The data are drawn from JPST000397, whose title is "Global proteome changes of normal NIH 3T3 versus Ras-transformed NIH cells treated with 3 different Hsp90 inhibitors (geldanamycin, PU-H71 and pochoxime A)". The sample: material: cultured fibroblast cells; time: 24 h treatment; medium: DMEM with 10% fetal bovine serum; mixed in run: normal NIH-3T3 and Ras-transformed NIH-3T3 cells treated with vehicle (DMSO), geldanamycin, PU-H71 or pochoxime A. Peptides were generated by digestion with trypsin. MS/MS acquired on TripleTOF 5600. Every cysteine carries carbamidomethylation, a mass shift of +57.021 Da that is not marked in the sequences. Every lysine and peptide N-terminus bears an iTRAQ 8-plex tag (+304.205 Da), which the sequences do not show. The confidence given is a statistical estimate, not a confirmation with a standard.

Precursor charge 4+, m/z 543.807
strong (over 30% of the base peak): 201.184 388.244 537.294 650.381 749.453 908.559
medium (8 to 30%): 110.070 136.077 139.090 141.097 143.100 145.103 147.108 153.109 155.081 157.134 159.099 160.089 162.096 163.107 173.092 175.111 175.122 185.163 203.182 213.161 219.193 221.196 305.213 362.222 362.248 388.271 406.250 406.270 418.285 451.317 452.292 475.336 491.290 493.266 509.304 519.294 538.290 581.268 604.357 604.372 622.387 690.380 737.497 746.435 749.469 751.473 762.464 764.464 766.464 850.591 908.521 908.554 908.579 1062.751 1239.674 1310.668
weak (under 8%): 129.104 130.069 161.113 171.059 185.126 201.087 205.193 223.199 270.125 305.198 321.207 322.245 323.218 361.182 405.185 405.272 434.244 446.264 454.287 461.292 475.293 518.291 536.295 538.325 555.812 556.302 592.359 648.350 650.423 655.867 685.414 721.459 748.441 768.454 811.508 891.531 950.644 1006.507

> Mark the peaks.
{"y1": 175.122, "cleaved tag": 305.213, "y4++": 406.250, "y5-NH3++": 446.264, "a2": 509.304, "b2-H2O": 519.294, "b2": 537.294, "y7++": 555.812, "a3": 622.387, "b3": 650.381, "y9++": 655.867, "a4": 721.459, "b4": 749.453, "y4": 811.508, "y5-NH3": 891.531, "y5": 908.559, "y8": 1239.674}

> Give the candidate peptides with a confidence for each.
TMIVLAESDPGFKR [99%]

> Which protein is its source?
Protein Noxp20 (Fam114a1, Q9D281), residues 239 to 252.

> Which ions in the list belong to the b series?
b2, b3 and b4.

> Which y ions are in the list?
y1, y4, y5, y7, y8 and y9.